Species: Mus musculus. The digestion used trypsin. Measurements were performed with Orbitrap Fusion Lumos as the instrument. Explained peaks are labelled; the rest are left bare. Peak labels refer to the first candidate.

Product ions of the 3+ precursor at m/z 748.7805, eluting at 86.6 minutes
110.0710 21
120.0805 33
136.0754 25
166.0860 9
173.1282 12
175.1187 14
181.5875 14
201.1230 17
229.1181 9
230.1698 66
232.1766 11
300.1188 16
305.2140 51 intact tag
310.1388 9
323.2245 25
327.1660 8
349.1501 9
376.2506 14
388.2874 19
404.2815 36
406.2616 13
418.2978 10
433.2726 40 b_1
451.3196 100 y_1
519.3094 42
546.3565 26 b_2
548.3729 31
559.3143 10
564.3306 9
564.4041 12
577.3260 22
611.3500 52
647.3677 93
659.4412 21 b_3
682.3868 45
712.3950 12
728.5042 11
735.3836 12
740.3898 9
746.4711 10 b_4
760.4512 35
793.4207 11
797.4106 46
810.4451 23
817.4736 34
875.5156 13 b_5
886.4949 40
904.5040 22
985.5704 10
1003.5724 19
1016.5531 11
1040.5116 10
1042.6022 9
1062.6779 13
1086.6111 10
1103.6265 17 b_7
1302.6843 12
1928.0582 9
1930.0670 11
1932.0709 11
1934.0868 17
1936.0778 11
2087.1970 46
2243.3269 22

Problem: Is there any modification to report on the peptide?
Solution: Yes. Modification entry: a TMTpro tag on the N-terminus, a TMTpro tag on K10 and a TMTpro tag on K11.

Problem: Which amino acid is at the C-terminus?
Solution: K = lysine.

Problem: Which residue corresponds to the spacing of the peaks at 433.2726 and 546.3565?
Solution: The distance between the peaks is 113.0839, which fits the residue mass of leucine or isoleucine (L/I), 113.0841.

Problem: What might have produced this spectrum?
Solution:
1. [+304.2071]-QLLSELDEEK[+304.2071]K[+304.2071] (prob. 0.99)

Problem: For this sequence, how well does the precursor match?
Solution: Theory gives m/z 748.7804; the error is then +0.1 ppm.